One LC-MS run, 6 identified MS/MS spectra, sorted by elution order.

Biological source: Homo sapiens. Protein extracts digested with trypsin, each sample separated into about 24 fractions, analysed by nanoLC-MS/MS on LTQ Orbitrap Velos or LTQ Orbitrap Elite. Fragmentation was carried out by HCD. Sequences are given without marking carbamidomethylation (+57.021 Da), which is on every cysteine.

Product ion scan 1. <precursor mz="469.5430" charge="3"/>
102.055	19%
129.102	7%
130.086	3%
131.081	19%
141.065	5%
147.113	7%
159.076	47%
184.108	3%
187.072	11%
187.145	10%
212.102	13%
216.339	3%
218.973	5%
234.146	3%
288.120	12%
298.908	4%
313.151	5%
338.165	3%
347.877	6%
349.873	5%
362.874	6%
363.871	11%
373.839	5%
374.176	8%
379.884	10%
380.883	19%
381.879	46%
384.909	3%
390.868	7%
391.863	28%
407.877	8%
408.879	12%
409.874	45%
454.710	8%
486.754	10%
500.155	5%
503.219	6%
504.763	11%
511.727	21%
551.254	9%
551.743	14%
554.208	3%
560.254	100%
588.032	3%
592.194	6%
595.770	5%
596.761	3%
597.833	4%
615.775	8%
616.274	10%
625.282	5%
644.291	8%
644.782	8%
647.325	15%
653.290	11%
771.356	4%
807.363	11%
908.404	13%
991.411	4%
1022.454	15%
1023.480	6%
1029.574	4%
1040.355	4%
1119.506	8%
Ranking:
1) TGEPNTCPRCSK, probability 99%
Bonds covered: 9 of 11
Neutral mass: 1405.607 Da
Explained peaks: 147.113 = y1; 234.146 = y2; 647.325 = y5; 807.363 = y6; 908.404 = y7; 454.710 = y7(2+); 1022.454 = y8; 511.727 = y8(2+); 1119.506 = y9; 560.254 = y9(2+); 373.839 = y9(3+); 653.290 = y11(2+); 159.076 = b2; 288.120 = b3; 129.102 = y1-18; 130.086 = y1-17; 503.219 = y8-17(2+); 551.254 = y9-18(2+); 551.743 = y9-17(2+); 615.775 = y10-18(2+); 616.274 = y10-17(2+); 644.291 = y11-18(2+); 644.782 = y11-17(2+); 141.065 = b2-18; 131.081 = a2; 184.108 = internal-PN-28; 187.072 = internal-GE; 212.102 = internal-PN; 313.151 = internal-PNT; 102.055 = immonium E

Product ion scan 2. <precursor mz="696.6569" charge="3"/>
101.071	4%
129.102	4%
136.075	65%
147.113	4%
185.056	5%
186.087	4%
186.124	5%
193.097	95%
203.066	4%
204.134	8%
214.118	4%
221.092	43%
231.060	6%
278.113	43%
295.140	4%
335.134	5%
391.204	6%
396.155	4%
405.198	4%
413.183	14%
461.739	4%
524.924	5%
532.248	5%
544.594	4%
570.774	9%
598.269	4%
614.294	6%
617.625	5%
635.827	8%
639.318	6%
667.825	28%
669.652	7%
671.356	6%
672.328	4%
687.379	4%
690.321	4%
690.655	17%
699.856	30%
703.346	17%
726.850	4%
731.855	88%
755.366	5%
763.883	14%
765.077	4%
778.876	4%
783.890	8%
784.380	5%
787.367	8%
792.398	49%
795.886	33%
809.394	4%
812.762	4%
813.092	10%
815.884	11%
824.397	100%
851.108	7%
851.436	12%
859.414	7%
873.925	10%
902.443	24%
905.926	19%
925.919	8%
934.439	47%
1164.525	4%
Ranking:
1) GYGYGQGAGTLNM[Oxidation]DRGERLG, probability 99%
Bonds covered: 9 of 19
Neutral mass: 2086.949 Da
Explained peaks: 532.248 = y9(2+); 639.318 = y11(2+); 667.825 = y12(2+); 703.346 = y13(2+); 731.855 = y14(2+); 795.886 = y15(2+); 824.397 = y16(2+); 905.926 = y17(2+); 934.439 = y18(2+); 221.092 = b2; 278.113 = b3; 635.827 = y12-64(2+); 699.856 = y14-64(2+); 763.883 = y15-64(2+); 787.367 = y15-17(2+); 792.398 = y16-64(2+); 815.884 = y16-17(2+); 873.925 = y17-64(2+); 902.443 = y18-64(2+); 925.919 = y18-17(2+); 193.097 = a2; 690.655 = p-18(3+); 186.087 = internal-GQ; 101.071 = immonium Q; 136.075 = immonium Y

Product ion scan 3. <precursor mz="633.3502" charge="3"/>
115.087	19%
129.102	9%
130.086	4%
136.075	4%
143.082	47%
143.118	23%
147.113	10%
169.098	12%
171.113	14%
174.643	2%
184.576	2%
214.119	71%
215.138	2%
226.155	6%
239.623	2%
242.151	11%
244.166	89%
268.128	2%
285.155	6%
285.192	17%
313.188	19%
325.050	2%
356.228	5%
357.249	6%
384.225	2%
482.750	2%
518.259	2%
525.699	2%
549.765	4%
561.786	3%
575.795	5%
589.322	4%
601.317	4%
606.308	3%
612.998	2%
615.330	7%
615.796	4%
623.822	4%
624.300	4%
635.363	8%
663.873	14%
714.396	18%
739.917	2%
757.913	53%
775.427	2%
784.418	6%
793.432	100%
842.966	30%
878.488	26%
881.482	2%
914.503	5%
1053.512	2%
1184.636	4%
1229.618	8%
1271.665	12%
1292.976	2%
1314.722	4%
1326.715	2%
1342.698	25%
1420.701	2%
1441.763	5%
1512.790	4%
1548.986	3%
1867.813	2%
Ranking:
1) AAAVASTGPSSRSPSTLLPK, probability 99%
Bonds covered: 10 of 19
Neutral mass: 1897.029 Da
Explained peaks: 147.113 = y1; 244.166 = y2; 357.249 = y3; 635.363 = y12(2+); 663.873 = y13(2+); 714.396 = y14(2+); 757.913 = y15(2+); 793.432 = y16(2+); 842.966 = y17(2+); 878.488 = y18(2+); 143.082 = b2; 214.119 = b3; 313.188 = b4; 384.225 = b5; 129.102 = y1-18; 130.086 = y1-17; 226.155 = y2-18; 115.087 = a2; 285.192 = a4; 356.228 = a5; 143.118 = internal-AV-28; 171.113 = internal-AV; 215.138 = internal-TL; 242.151 = internal-AAV

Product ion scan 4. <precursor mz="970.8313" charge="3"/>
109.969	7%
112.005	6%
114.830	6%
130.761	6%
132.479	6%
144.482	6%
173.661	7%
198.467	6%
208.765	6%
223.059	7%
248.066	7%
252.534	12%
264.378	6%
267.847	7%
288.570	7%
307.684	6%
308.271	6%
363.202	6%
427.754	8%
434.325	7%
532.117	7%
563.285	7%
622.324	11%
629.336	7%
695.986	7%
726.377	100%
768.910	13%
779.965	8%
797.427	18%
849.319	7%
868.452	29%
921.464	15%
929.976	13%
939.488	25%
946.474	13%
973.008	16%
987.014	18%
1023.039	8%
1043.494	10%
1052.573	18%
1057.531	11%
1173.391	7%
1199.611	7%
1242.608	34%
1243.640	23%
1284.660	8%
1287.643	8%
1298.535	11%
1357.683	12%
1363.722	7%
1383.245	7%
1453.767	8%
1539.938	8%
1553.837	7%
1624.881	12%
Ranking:
1) APQPAVHVQGQEPLTASM[Oxidation]LAAAPPQEQK, probability 90%
Bonds covered: 9 of 27
Neutral mass: 2909.472 Da
Explained peaks: 629.336 = y5; 726.377 = y6; 797.427 = y7; 868.452 = y8; 939.488 = y9; 1052.573 = y10; 1199.611 = y11; 1357.683 = y13; 1242.608 = b12; 1553.837 = b15; 929.976 = b18(2+); 1057.531 = b21(2+); 921.464 = y9-18

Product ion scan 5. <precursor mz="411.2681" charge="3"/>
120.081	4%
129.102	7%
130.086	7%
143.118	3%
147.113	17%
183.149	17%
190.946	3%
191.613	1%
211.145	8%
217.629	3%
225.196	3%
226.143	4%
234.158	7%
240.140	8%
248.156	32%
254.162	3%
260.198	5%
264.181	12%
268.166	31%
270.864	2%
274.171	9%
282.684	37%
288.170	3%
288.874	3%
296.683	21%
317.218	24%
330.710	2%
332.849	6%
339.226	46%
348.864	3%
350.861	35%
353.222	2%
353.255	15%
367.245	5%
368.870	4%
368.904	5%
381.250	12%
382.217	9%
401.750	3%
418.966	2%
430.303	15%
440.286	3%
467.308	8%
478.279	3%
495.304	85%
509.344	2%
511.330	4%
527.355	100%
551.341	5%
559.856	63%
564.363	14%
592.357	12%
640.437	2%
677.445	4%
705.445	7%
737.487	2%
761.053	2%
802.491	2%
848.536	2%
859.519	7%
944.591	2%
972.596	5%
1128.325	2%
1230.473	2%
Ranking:
1) LPRQPLPLGIK, probability 99%
Bonds covered: 10 of 10
Neutral mass: 1230.782 Da
Explained peaks: 147.113 = y1; 260.198 = y2; 317.218 = y3; 430.303 = y4; 527.355 = y5; 264.181 = y5(2+); 640.437 = y6; 737.487 = y7; 511.330 = y9(2+); 559.856 = y10(2+); 211.145 = b2; 367.245 = b3; 495.304 = b4; 248.156 = b4(2+); 592.357 = b5; 296.683 = b5(2+); 705.445 = b6; 353.222 = b6(2+); 802.491 = b7; 401.750 = b7(2+); 972.596 = b9; 129.102 = y1-18; 130.086 = y1-17; 551.341 = y10-17(2+); 478.279 = b4-17; 288.170 = b5-17(2+); 183.149 = a2; 467.308 = a4; 564.363 = a5; 677.445 = a6; 254.162 = internal-PR; 268.166 = internal-PLG; 381.250 = internal-LPLG; 382.217 = internal-PRQ

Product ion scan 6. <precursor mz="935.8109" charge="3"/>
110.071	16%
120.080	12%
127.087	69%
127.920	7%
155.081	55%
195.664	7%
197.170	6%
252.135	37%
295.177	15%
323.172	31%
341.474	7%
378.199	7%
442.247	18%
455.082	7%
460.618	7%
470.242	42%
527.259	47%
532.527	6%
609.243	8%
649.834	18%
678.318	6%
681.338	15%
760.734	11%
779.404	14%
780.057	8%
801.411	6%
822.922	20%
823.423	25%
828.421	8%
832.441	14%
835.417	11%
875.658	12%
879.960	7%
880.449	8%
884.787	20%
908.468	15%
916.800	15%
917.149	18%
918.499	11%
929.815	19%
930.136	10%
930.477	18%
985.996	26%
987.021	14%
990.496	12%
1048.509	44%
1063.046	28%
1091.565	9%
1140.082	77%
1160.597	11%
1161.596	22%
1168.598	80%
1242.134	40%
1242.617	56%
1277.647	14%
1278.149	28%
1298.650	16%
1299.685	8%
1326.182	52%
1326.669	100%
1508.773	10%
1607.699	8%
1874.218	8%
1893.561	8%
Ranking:
1) GPPAFGPGPGPGPGPGPIHIGGPPGFASSSGK, probability 85%
Bonds covered: 14 of 31
Neutral mass: 2804.411 Da
Explained peaks: 378.199 = y4; 1048.509 = y12; 1161.596 = y13; 1298.650 = y14; 649.834 = y14(2+); 1508.773 = y16; 985.996 = y22(2+); 1063.046 = y24(2+); 1091.565 = y25(2+); 1140.082 = y26(2+); 1168.598 = y27(2+); 1242.134 = y28(2+); 1277.647 = y29(2+); 1326.182 = y30(2+); 916.800 = y31(3+); 155.081 = b2; 252.135 = b3; 323.172 = b4; 470.242 = b5; 527.259 = b6; 681.338 = b8; 835.417 = b10; 822.922 = b19(2+); 823.423 = y18-17(2+); 127.087 = a2; 295.177 = a4; 442.247 = a5; 929.815 = p-18(3+); 930.136 = p-17(3+); 110.071 = immonium H; 120.080 = immonium F; 930.477 = p-17(3+) M+1; 1278.149 = y29(2+) M+1